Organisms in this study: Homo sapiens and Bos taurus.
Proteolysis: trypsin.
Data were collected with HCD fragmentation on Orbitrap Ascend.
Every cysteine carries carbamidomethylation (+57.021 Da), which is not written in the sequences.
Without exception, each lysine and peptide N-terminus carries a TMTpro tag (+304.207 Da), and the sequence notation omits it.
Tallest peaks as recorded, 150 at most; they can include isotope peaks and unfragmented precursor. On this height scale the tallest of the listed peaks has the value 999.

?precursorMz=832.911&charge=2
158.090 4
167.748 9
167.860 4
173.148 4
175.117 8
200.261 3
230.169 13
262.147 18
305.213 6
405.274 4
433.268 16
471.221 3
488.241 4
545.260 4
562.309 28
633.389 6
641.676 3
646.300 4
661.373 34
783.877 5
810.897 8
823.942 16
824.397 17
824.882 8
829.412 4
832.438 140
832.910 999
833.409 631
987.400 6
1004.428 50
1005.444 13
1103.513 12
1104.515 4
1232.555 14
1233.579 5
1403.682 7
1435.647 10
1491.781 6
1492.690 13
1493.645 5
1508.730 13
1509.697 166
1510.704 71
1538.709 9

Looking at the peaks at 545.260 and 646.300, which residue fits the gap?
Here the gap is 101.040, a match for threonine (T) with its residue mass of 101.048.

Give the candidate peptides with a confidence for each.
- QEVPTCTGPESR [very strong]

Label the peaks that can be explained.
832.910 is precursor++, 833.409 is precursor++ isotope, 1004.428 is y9+, 661.373 is b3+, 562.309 is b2+, 262.147 is y2+, 824.397 is precursor-NH3++, 433.268 is b1+, 1232.555 is y11+, 1103.513 is y10+, 175.117 is y1+, 1403.682 is b10+, 305.213 is whole tag, 633.389 is a3+, 987.400 is y9-NH3+, 545.260 is y5+, 488.241 is y4+, 405.274 is a1+, 1104.515 is y10+ isotope, 646.300 is y6+, 158.090 is y1-NH3+, 471.221 is y4-NH3+

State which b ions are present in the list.
b1, b2, b3 and b10.